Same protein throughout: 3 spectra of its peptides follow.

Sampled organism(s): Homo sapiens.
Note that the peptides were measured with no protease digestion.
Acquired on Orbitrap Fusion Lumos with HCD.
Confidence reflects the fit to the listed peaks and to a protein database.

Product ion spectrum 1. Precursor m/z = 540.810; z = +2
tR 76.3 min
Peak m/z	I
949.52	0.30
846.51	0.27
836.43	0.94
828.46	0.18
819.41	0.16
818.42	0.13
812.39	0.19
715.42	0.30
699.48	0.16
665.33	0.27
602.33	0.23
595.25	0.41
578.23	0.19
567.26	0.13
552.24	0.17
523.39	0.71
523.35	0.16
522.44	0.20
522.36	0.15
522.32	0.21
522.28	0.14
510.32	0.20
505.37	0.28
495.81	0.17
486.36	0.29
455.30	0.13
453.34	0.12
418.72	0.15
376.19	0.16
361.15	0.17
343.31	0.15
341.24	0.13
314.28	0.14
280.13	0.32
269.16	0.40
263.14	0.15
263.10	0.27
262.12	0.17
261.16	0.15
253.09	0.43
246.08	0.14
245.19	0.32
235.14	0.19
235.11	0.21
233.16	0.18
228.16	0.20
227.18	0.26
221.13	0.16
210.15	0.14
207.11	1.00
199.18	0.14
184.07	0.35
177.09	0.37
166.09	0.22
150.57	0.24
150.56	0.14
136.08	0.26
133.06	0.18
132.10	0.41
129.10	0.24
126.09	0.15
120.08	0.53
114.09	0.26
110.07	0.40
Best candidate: SFM[+15.9949]NVKLLI
Confidence: 99%
Alternatives: -
Matched peaks: 114.09 is y1-18 | 120.08 is immonium F | 132.10 is y1 | 207.11 is a2 | 227.18 is y2-18 | 235.11 is b2 | 245.19 is y2 | 361.15 is M[+15.9949]NV internal | 418.72 is b7^2 | 455.30 is NVKL internal | 486.36 is y4 | 567.26 is a5 | 578.23 is b5-17 | 595.25 is b5 | 699.48 is y6 | 818.42 is b7-18 | 819.41 is b7-17 | 836.43 is b7 | 846.51 is y7 | 949.52 is b8
Probable second peptide in the scan: DHDALLFHL (2+, m/z 540.78): 253.09 is b2 | 269.16 is y2 | 552.24 is b5 | 665.33 is b6 | 812.39 is b7 | 828.46 is y7

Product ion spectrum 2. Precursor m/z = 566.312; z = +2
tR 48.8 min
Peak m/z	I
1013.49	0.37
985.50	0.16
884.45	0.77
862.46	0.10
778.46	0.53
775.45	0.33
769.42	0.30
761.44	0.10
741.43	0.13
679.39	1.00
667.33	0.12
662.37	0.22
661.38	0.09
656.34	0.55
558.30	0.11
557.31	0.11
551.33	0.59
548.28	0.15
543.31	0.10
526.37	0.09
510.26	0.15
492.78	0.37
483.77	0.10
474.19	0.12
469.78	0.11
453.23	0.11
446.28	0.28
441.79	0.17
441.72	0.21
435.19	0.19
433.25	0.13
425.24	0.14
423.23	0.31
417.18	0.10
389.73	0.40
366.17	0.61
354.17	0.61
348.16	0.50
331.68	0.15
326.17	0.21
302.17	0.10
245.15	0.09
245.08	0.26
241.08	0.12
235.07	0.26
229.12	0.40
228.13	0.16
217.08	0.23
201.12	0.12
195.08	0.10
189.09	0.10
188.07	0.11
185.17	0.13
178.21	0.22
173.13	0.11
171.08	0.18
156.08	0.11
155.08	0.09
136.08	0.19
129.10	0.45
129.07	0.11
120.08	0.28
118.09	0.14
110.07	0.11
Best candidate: [-17.0265]-QEIVQKRTF
Confidence: 99%
Alternatives: -
Matched peaks: 120.08 is immonium F | 241.08 is b2 | 326.17 is a3 | 331.68 is y5-17^2 | 354.17 is b3 | 389.73 is y6^2 | 423.23 is y3 | 425.24 is a4 | 433.25 is b7^2 | 446.28 is y7^2 | 453.23 is b4 | 483.77 is b8^2 | 551.33 is y4 | 557.31 is p-18^2 | 661.38 is y5-18 | 662.37 is y5-17 | 679.39 is y5 | 778.46 is y6

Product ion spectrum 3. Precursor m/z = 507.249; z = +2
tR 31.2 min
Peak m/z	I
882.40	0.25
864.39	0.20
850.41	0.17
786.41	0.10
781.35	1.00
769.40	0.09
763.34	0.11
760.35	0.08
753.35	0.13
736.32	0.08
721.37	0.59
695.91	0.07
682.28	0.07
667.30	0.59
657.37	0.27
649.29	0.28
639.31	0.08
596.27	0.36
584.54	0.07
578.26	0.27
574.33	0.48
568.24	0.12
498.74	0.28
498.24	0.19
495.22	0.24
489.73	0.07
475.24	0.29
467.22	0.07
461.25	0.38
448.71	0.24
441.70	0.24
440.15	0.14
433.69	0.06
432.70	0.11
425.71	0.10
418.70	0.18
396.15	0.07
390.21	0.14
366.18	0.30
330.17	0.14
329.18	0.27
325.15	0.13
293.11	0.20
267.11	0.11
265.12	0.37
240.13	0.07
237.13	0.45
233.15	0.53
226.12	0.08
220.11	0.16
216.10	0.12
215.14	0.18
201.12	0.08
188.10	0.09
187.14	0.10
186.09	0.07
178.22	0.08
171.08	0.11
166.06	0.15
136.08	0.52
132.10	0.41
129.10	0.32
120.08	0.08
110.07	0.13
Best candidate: VHEETANTI
Confidence: 99%
Alternatives: -
Matched peaks: 110.07 is immonium H | 132.10 is y1 | 186.09 is AN internal | 188.10 is NT-28 internal | 215.14 is y2-18 | 216.10 is NT internal | 233.15 is y2 | 237.13 is b2 | 267.11 is HE internal | 325.15 is b6-18^2 | 329.18 is y3-18 | 330.17 is y3-17 | 366.18 is b3 | 396.15 is HEE internal | 432.70 is b8-18^2 | 441.70 is b8^2 | 448.71 is y8-18^2 | 467.22 is a4 | 495.22 is b4 | 498.24 is p-18^2 | 578.26 is b5-18 | 596.27 is b5 | 639.31 is a6 | 649.29 is b6-18 | 667.30 is b6 | 753.35 is a7 | 763.34 is b7-18 | 781.35 is b7 | 864.39 is b8-18 | 882.40 is b8
Probable second peptide in the scan: YEM[+15.9949]LANRT (2+, m/z 507.24): 293.11 is b2 | 390.21 is y3 | 440.15 is b3 | 461.25 is y4 | 574.33 is y5 | 721.37 is y6 | 850.41 is y7

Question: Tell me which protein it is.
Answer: Nesprin-1 (SYNE1, Q8NF91).